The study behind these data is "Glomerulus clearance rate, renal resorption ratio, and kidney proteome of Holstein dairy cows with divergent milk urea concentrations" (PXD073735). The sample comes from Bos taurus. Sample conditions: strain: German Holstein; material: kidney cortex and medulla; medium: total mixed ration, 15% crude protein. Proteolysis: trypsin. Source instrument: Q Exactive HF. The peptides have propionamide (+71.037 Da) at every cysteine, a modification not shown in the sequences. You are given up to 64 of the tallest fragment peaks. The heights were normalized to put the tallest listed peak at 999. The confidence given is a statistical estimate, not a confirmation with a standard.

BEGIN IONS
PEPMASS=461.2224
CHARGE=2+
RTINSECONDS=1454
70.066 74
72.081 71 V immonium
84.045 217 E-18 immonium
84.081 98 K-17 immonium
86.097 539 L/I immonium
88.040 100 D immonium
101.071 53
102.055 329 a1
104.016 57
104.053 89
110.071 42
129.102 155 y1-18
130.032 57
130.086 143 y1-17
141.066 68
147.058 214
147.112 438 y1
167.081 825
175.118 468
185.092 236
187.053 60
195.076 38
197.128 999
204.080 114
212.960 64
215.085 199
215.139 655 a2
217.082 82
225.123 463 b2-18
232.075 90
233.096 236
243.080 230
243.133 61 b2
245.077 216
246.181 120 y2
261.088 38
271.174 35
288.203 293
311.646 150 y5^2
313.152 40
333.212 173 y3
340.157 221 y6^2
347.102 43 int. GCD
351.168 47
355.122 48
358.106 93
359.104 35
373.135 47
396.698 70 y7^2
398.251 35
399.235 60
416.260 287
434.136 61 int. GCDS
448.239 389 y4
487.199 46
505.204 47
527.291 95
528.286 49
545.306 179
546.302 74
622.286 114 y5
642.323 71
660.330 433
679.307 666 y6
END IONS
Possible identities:
1) ELGCDSVK (confident)
Modifications: only the fixed ones
Chemical formula: C37H64N10O15S
Intensity explained: 45%
Bonds covered: 7 of 7
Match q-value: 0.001
Protein match: protein-ribulosamine 3-kinase (FN3KRP, Q0P592)
Taxon: Bos taurus
Measured neutral mass: 920.430 Da
Order taken from the database: none